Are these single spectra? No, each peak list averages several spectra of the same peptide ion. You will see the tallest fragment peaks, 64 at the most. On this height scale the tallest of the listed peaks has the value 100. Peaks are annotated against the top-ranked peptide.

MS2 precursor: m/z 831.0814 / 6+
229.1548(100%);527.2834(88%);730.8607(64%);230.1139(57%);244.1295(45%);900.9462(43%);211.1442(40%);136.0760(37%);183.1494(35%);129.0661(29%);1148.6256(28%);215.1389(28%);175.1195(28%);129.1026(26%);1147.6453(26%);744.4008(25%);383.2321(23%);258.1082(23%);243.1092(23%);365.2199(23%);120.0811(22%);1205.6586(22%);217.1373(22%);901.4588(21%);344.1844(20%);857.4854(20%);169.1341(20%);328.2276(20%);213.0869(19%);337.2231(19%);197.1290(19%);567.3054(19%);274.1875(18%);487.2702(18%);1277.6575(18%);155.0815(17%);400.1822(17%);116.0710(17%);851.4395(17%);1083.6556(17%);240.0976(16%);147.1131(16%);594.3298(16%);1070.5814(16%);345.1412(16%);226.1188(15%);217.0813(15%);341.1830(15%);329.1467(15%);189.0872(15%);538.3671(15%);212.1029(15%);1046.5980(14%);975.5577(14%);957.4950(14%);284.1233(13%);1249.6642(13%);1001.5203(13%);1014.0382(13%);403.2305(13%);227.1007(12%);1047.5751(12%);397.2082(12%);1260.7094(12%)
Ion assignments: 175.1195 -> y1, 403.2305 -> y3, 744.4008 -> y6, 857.4854 -> y7, 851.4395 -> b8, 136.0760 -> imm(Y)
Rank 1: ISNAHSQLLTQLQQQLSDN[+0.9840]QSDIDSLRGQIQEN[+0.9840]QYQLNQVVER - tentative, 55%

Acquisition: The specimen is from Escherichia coli. Fragmented using HCD.